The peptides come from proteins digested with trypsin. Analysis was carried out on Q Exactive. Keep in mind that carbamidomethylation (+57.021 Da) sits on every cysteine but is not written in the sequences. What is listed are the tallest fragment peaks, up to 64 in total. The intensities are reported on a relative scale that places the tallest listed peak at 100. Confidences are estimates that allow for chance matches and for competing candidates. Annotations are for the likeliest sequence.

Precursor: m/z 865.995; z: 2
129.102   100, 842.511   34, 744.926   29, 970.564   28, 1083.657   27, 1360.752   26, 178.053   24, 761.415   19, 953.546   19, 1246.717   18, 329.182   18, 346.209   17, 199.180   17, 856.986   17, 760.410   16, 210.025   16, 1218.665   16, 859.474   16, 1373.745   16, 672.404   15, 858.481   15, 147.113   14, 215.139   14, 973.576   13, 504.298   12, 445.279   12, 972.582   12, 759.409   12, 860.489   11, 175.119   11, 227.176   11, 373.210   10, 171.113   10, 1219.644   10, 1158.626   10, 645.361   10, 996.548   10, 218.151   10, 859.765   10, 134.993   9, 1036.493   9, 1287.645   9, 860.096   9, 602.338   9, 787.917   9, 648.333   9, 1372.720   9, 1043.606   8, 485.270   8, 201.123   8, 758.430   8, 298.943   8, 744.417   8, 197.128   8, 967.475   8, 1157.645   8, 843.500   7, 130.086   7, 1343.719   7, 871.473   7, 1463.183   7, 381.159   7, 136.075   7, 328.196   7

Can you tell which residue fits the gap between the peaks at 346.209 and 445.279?
Subtraction gives 99.070, which matches the residue mass of valine (V) (99.068).

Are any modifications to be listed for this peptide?
No reportable modification.

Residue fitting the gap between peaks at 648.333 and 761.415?
It works out to 113.082, which fits leucine or isoleucine (L/I) (residue mass 113.084).

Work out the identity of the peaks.
147.113 y1
218.151 y2
346.209 y3
445.279 y4
672.404 y6
842.511 y8
970.564 y9
1083.657 y10
1246.717 y11
1360.752 y12
744.926 y13++
485.270 b4
648.333 b5
761.415 b6
129.102 y1-H2O
130.086 y1-NH3
201.123 y2-NH3
328.196 y3-H2O
329.182 y3-NH3
953.546 y9-NH3
1343.719 y12-NH3
871.473 b7-H2O
215.139 a2
856.986 precursor-H2O++
171.113 internal GI
136.075 imm Y

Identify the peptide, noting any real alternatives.
EIKNYIQGINLVQAK
Confidence: near certain, 99%

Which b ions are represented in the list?
b4, b5 and b6.

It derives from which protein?
Large ribosomal subunit protein bL12m (MRPL12, P52815, Homo sapiens), residues 148 to 162.

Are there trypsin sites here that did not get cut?
1, after K3.

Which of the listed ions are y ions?
y1, y2, y3, y4, y6, y8, y9, y10, y11, y12 and y13.